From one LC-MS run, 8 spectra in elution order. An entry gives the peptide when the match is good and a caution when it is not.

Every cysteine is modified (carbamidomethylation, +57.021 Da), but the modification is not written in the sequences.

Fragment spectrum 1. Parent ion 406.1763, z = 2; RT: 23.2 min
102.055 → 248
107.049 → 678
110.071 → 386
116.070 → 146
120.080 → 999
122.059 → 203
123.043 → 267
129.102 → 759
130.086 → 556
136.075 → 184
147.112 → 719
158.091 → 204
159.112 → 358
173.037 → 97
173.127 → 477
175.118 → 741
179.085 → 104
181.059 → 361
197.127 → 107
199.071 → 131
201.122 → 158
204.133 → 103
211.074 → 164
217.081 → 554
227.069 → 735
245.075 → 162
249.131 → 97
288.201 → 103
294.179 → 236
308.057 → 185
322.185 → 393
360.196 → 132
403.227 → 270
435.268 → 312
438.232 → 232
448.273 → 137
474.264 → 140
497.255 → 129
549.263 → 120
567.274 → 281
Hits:
1. DEEGSFK	likely
Precursor neutral mass: 810.338 Da
Fragment assignments:
102.055 → 248 [imm(E)]
107.049 → 678 [?]
110.071 → 386 [?]
116.070 → 146 [?]
120.080 → 999 [imm(F)]
122.059 → 203 [?]
123.043 → 267 [?]
129.102 → 759 [y1-H2O]
130.086 → 556 [y1-NH3]
136.075 → 184 [?]
147.112 → 719 [y1]
158.091 → 204 [?]
159.112 → 358 [?]
173.037 → 97 [?]
173.127 → 477 [?]
175.118 → 741 [?]
179.085 → 104 [?]
181.059 → 361 [?]
197.127 → 107 [?]
199.071 → 131 [?]
201.122 → 158 [?]
204.133 → 103 [?]
211.074 → 164 [?]
217.081 → 554 [a2]
227.069 → 735 [?]
245.075 → 162 [b2]
249.131 → 97 [?]
288.201 → 103 [?]
294.179 → 236 [y2]
308.057 → 185 [?]
322.185 → 393 [?]
360.196 → 132 [?]
403.227 → 270 [?]
435.268 → 312 [?]
438.232 → 232 [y4]
448.273 → 137 [?]
474.264 → 140 [?]
497.255 → 129 [?]
549.263 → 120 [y5-H2O]
567.274 → 281 [y5]

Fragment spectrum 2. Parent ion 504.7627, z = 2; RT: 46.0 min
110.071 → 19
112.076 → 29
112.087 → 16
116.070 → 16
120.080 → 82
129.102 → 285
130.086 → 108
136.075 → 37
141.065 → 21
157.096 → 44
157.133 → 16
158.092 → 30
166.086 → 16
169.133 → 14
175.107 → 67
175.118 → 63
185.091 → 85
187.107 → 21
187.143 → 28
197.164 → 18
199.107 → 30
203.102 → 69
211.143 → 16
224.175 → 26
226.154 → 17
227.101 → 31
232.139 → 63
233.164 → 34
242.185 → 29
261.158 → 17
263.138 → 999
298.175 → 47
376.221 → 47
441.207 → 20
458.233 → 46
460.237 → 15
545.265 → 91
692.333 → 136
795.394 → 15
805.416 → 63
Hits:
1. TTIFSPEGR with an M+1 precursor	very likely
Elemental formula: C44H70N12O15 | Calculated monoisotopic mass: 1006.5084 Da | Precursor neutral mass: 1007.511 Da (M+1 peak)
Fragment assignments:
110.071 → 19 [?]
112.076 → 29 [?]
112.087 → 16 [imm(R-NH3)]
116.070 → 16 [?]
120.080 → 82 [imm(F)]
129.102 → 285 [?]
130.086 → 108 [?]
136.075 → 37 [?]
141.065 → 21 [?]
157.096 → 44 [?]
157.133 → 16 [?]
158.092 → 30 [y1-NH3]
166.086 → 16 [?]
169.133 → 14 [?]
175.107 → 67 [a2]
175.118 → 63 [y1]
185.091 → 85 [b2-H2O]
187.107 → 21 [?]
187.143 → 28 [?]
197.164 → 18 [?]
199.107 → 30 [?]
203.102 → 69 [b2]
211.143 → 16 [?]
224.175 → 26 [?]
226.154 → 17 [?]
227.101 → 31 [?]
232.139 → 63 [y2]
233.164 → 34 [?]
242.185 → 29 [?]
261.158 → 17 [?]
263.138 → 999 [?]
298.175 → 47 [b3-H2O]
376.221 → 47 [?]
441.207 → 20 [y4-NH3]
458.233 → 46 [y4]
460.237 → 15 [?]
545.265 → 91 [y5]
692.333 → 136 [y6]
795.394 → 15 [?]
805.416 → 63 [y7]

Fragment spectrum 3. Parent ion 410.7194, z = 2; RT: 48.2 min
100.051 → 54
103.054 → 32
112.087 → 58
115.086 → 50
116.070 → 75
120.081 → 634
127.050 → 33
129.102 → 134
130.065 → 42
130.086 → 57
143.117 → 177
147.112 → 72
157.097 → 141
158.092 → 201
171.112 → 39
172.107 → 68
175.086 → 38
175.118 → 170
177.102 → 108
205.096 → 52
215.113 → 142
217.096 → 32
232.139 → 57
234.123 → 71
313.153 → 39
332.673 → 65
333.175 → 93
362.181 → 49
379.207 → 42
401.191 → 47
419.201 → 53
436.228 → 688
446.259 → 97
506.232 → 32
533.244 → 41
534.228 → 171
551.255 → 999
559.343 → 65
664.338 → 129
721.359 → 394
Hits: not identified
Precursor neutral mass: 819.424 Da

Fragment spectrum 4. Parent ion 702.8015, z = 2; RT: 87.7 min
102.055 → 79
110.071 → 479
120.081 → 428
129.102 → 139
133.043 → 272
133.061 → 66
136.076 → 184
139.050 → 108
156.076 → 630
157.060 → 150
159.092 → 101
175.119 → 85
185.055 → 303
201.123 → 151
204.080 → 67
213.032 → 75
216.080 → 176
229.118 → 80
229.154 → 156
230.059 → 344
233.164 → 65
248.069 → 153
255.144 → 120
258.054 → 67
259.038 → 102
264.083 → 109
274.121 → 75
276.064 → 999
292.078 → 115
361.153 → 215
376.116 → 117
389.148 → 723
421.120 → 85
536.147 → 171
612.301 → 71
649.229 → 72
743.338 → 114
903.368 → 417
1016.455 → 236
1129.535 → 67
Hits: unidentified
Precursor neutral mass: 1403.588 Da

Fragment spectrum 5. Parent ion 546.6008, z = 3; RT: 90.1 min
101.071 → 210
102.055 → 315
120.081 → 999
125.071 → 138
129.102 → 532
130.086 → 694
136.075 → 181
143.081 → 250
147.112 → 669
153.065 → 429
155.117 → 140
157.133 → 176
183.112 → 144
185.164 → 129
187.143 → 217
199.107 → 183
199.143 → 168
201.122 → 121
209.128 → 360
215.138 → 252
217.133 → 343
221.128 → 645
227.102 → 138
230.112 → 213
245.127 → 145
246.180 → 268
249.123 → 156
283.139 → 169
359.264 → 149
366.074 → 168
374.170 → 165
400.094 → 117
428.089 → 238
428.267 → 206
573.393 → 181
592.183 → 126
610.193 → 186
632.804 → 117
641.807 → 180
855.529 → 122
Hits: no confident match
Precursor neutral mass: 1636.781 Da

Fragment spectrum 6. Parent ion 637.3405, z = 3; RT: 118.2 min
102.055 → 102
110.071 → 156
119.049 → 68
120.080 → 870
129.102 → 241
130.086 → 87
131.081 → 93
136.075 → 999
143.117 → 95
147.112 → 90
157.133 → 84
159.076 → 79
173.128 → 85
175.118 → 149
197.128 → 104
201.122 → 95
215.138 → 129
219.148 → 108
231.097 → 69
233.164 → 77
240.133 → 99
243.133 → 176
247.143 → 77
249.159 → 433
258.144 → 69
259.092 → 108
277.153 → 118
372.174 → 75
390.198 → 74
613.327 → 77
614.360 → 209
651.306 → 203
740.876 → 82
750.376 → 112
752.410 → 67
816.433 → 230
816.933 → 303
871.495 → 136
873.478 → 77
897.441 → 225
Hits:
1. LASNNLISTVFVFNNEK	very likely
Elemental formula: C86H136N22O27 | Calculated monoisotopic mass: 1908.9945 Da | Precursor neutral mass: 1909.000 Da
Fragment assignments:
102.055 → 102 [imm(E)]
110.071 → 156 [?]
119.049 → 68 [?]
120.080 → 870 [imm(F)]
129.102 → 241 [y1-H2O]
130.086 → 87 [y1-NH3]
131.081 → 93 [?]
136.075 → 999 [?]
143.117 → 95 [?]
147.112 → 90 [y1]
157.133 → 84 [a2]
159.076 → 79 [?]
173.128 → 85 [?]
175.118 → 149 [?]
197.128 → 104 [?]
201.122 → 95 [?]
215.138 → 129 [?]
219.148 → 108 [?]
231.097 → 69 [?]
233.164 → 77 [?]
240.133 → 99 [?]
243.133 → 176 [?]
247.143 → 77 [?]
249.159 → 433 [?]
258.144 → 69 [y2-H2O]
259.092 → 108 [?]
277.153 → 118 [?]
372.174 → 75 [?]
390.198 → 74 [y3]
613.327 → 77 [b6]
614.360 → 209 [?]
651.306 → 203 [y5]
740.876 → 82 [?]
750.376 → 112 [y6]
752.410 → 67 [?]
816.433 → 230 [?]
816.933 → 303 [?]
871.495 → 136 [?]
873.478 → 77 [?]
897.441 → 225 [y7]

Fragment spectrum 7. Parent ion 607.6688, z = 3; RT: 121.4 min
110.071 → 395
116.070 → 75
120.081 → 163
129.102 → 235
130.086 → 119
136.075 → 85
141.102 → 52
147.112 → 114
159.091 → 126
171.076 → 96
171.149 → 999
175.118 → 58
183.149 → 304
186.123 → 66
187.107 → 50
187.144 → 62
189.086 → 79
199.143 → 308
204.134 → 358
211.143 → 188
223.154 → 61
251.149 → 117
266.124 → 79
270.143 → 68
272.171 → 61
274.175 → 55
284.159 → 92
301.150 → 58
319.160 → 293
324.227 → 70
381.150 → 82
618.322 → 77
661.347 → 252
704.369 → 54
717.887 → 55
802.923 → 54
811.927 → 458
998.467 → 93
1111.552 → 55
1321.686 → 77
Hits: no reliable match
Precursor neutral mass: 1819.985 Da

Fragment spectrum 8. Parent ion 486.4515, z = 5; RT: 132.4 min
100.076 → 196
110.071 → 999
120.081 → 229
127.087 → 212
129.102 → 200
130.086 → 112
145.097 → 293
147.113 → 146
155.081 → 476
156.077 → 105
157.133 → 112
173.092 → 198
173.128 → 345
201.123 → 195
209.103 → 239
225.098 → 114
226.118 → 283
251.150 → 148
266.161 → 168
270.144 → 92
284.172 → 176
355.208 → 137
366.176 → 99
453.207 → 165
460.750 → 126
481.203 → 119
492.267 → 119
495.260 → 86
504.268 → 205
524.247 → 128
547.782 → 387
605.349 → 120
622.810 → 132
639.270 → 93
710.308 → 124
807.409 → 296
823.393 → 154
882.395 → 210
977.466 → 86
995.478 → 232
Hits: no reliable match
Precursor neutral mass: 2427.221 Da

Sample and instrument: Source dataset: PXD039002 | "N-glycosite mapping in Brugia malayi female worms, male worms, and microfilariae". The sample material stems from Brugia malayi. Worm lysis in SDS/DTT, FASP trypsin digestion, optional Fbs1-GYR N-glycopeptide enrichment, PNGase F deglycosylation in 18O water; nanoLC C18 (Aurora 25 cm) 180 min gradient, Q Exactive, top-10 stepped-energy HCD, technical triplicates. The sample: material: microfilariae; time: microfilariae; treatment: PNGase F deglycosylation in 18O water; extract: total tryptic peptides (no enrichment). Protein digestion was performed with trypsin. MS instrument: Q Exactive | fragmentation: HCD.